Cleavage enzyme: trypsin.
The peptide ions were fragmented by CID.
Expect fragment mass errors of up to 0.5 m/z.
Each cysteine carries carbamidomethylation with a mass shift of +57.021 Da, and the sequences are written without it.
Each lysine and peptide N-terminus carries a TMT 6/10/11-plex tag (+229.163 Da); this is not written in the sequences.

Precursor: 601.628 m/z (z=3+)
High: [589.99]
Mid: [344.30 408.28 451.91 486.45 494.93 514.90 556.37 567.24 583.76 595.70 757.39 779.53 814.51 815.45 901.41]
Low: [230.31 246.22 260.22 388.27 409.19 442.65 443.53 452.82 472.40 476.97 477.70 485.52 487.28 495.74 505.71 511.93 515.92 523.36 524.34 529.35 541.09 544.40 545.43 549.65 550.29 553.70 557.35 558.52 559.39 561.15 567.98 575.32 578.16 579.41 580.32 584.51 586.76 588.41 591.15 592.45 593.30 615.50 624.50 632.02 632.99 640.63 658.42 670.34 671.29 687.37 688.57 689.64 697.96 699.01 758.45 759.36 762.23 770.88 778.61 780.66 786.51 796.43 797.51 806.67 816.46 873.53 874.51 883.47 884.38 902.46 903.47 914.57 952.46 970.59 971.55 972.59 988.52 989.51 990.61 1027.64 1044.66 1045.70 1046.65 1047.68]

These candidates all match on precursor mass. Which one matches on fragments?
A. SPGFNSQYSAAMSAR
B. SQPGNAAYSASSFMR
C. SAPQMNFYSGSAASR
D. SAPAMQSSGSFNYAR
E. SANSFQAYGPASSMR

Answer D: SAPAMQSSGSFNYAR. In terms of matched b and y ions, the counts are 2 for A, 3 for B, 4 for C, 17 for D and 1 for E.

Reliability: confident, 99%
Peak labels:
| m/z | ion |
|---|---|
| 246.22 | y_2 |
| 344.30 | b_5 2+ |
| 388.27 | b_2 |
| 451.91 | b_7 2+ |
| 486.45 | b_8-H2O 2+ |
| 494.93 | y_9 2+ |
| 514.90 | b_9-H2O 2+ |
| 523.36 | y_4 |
| 524.34 | y_4 isotope |
| 556.37 | b_4 |
| 557.35 | b_4 isotope |
| 558.52 | b_10-H2O 2+ or y_10 2+ |
| 567.24 | b_10 2+ |
| 595.70 | precursor-H2O 3+ |
| 670.34 | y_5 |
| 671.29 | y_5 isotope |
| 687.37 | b_5 |
| 757.39 | y_6 |
| 758.45 | y_6 isotope |
| 779.53 | b_13 2+ |
| 796.43 | y_7-H2O |
| 797.51 | y_7-H2O isotope |
| 814.51 | y_7 |
| 883.47 | y_8-H2O |
| 884.38 | y_8-H2O isotope |
| 901.41 | y_8 |
| 988.52 | y_9 |
| 1046.65 | b_9 |
| 1047.68 | b_9 isotope |